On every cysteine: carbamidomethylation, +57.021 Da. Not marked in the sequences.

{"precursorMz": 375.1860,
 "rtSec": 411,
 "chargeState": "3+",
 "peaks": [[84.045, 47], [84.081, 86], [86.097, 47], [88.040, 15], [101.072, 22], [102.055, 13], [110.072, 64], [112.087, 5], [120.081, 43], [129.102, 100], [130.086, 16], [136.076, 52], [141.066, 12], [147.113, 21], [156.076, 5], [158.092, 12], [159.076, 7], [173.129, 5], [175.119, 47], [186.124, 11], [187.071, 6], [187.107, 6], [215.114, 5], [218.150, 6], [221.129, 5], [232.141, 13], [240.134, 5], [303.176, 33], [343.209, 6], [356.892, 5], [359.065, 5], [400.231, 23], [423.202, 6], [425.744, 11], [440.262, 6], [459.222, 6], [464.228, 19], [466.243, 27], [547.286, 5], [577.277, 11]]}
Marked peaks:
mz,ion
175.119,y(1) +R
232.141,y(2) +G
303.176,y(3) +A
466.243,y(4) +Y
186.124,b(2) +GK
459.222,b(5) +SDA
158.092,y(1)-NH3
215.114,y(2)-NH3
577.277,y(5)-NH3
84.045,Q-NH3 immonium
84.081,K-NH3 immonium
88.040,D immonium
101.072,Q immonium
112.087,R-NH3 immonium
136.076,Y immonium
Candidate: GKSDAAQYAGR, probable, 90%
Mods: none | Molecular formula: C46H74N16O17 | Monoisotopic mass: 1122.5418 Da | Explained intensity: 47% | Bond coverage: 6 of 10 | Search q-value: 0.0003

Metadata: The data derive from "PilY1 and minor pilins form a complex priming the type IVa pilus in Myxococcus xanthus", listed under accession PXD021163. The specimen is from Myxococcus xanthus DK 1622. Experimental condition: strain: DK1622 derivative. Proteolytic enzyme: trypsin. Which instrument? Q Exactive.